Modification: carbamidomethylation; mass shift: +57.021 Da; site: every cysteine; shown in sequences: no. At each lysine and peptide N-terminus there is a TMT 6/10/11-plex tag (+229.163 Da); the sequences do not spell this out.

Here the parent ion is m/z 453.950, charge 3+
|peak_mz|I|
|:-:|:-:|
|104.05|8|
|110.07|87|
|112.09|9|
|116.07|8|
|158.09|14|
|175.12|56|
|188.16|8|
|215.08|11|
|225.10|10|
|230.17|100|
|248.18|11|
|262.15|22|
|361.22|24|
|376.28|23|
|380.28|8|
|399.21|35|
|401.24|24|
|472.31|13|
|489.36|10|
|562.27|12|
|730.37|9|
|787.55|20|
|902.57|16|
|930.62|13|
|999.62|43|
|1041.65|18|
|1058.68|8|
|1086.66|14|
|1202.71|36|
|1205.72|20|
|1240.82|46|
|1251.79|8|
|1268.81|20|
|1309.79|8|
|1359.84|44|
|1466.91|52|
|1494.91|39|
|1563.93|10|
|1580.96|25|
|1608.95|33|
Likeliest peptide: SLKPDSVR [good, 95%]
Mods: only the fixed ones; Elemental formula: C54[13C]8H108N14[15N]2O17; Theoretical neutral mass: 1358.8287 Da; Matched intensity: 33%; Bonds covered: 4 of 7; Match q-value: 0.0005; Precursor neutral mass: 1358.828 Da
Assigned peaks: y(1) at 175.12; y(3) at 361.22; b(3) at 787.55; b(5) at 999.62; b(6) at 1086.66; y(1)-NH3 at 158.09; prec at 1359.84; R-NH3 immonium at 112.09; whole tag at 230.17

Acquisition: Organism(s): Homo sapiens. Proteolysis: trypsin. Source instrument: Q Exactive HF-X. The peak lists were processed by MaxQuant, which moves fragments of known charge to their 1+ m/z.